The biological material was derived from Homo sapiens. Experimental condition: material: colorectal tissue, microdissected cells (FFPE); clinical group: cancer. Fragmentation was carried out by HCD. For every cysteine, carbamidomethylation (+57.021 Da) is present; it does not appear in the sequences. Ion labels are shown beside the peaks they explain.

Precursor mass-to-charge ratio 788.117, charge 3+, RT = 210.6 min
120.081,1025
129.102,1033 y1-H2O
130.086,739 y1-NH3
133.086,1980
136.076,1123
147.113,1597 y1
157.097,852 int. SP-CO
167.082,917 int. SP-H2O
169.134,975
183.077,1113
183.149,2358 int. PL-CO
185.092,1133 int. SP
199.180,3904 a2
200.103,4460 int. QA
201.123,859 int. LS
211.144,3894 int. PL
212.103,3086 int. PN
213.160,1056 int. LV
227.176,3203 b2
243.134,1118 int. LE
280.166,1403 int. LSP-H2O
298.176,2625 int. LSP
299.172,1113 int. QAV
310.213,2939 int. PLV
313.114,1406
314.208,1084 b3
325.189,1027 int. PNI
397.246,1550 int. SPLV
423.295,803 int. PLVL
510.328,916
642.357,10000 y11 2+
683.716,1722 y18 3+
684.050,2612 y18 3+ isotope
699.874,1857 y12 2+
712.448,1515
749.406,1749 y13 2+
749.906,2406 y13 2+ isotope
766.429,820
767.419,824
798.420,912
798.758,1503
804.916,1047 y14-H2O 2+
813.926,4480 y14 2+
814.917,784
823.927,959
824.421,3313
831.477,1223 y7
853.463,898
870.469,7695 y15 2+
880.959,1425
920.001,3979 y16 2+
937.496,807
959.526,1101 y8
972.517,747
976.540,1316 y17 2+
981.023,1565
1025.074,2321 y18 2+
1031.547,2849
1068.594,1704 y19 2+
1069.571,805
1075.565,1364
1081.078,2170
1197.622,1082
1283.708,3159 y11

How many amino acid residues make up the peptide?
It has 21 residues.

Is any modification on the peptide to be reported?
No reportable modification.

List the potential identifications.
1) LLSPLVLEVDPNIQAVRTQEK (99%)